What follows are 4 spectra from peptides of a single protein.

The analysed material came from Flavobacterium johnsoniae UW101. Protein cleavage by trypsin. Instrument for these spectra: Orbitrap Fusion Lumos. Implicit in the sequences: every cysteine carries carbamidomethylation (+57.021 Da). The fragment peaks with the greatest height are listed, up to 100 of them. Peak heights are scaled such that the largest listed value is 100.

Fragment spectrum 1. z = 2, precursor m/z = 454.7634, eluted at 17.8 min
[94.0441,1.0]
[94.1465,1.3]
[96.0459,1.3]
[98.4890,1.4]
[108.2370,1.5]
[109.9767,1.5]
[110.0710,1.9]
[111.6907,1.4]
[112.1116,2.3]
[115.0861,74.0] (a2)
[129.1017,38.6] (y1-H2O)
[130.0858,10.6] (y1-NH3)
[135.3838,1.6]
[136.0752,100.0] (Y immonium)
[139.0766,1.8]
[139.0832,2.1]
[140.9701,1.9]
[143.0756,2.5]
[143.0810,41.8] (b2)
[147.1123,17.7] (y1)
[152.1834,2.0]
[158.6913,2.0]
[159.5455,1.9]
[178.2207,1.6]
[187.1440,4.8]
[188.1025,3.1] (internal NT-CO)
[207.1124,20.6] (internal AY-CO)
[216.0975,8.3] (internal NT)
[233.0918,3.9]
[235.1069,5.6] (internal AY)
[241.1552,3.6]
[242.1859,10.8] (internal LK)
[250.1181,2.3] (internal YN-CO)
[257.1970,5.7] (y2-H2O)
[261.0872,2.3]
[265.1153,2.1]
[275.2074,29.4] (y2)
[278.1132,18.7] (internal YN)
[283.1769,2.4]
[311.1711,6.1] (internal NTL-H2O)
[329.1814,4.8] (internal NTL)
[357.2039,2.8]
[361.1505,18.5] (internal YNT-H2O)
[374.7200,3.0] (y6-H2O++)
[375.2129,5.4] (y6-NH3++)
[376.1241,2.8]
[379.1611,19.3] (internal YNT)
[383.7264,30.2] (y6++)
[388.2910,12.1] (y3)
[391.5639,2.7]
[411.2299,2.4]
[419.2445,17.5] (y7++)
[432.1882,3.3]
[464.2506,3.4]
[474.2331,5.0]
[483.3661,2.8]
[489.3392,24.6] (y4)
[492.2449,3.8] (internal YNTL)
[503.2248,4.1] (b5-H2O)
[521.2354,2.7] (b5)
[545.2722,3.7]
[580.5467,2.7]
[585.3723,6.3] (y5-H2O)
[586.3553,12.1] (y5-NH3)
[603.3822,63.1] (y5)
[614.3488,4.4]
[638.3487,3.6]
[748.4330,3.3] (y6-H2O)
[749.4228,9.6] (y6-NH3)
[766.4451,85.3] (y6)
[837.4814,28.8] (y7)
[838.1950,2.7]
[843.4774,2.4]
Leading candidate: AAYNTLKK (high, 99%)

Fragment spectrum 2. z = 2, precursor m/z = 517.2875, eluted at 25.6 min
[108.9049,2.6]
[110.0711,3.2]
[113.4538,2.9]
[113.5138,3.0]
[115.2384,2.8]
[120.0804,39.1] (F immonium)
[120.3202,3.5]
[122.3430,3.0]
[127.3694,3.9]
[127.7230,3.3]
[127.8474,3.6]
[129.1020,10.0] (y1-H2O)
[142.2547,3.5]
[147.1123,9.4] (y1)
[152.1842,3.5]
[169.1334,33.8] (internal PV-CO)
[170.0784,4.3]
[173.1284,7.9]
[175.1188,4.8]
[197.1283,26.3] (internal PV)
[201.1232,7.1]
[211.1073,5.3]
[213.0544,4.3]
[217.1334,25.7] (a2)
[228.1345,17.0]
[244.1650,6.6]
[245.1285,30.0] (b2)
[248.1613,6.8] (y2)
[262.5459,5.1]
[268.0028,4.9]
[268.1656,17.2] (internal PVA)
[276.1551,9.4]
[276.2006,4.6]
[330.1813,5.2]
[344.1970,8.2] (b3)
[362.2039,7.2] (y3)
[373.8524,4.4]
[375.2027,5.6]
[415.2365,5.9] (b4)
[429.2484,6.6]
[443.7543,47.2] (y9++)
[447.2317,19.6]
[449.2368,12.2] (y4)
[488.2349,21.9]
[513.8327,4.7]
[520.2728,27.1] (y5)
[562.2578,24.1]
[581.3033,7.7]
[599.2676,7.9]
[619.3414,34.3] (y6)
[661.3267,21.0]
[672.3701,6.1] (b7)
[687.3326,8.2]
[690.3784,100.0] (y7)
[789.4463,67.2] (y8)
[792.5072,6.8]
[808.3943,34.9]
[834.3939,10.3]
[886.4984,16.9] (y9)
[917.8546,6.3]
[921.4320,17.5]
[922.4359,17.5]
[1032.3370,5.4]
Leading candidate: FPVAVASNTK (high, 99%)
Probably co-isolated: INFVDSQGR, 2+, precursor 518.26. Ions: y1 175.1188, b2 228.1345, b3 375.2027, y4 447.2317, y5 562.2578, y6 661.3267, y7 808.3943, y8 922.4359

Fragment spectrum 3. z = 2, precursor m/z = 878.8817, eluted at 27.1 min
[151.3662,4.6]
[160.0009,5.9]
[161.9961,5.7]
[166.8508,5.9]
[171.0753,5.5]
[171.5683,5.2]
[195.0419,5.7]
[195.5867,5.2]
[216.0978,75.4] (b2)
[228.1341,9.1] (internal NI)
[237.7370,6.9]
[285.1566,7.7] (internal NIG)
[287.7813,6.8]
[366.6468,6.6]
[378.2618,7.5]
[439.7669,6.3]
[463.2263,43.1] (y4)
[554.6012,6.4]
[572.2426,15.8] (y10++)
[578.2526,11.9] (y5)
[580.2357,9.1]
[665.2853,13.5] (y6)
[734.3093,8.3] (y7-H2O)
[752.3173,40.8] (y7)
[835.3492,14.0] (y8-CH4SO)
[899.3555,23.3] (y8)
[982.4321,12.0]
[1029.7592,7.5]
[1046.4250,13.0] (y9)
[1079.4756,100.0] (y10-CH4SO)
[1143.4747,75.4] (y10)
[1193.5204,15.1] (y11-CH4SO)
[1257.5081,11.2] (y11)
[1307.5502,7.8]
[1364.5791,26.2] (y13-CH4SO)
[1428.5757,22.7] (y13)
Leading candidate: TNIGNNPFM(+15.99)SSDSSNR (high, 99%)

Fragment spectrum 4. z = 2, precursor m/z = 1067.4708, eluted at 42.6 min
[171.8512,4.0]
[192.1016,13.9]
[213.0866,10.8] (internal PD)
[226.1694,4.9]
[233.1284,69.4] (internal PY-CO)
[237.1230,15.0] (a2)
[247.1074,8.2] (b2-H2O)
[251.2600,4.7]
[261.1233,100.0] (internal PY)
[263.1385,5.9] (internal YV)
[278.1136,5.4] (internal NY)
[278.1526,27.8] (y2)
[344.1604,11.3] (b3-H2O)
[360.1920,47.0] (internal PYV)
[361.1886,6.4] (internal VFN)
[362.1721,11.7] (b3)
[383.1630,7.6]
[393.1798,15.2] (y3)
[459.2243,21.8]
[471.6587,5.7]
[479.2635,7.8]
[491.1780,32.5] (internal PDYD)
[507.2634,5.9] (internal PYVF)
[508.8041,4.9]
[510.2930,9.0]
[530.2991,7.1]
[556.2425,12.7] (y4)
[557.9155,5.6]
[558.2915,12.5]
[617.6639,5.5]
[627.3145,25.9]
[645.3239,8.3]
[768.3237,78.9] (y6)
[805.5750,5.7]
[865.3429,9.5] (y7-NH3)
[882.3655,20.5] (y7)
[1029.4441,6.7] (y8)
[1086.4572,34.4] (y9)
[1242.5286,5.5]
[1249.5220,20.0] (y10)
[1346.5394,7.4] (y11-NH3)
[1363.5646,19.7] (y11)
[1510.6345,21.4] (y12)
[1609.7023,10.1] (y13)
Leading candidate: YTPYVFNYGFNPDYDMK (high, 99%)

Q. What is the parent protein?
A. Uncharacterized protein (Fjoh_0601, A5FMD1).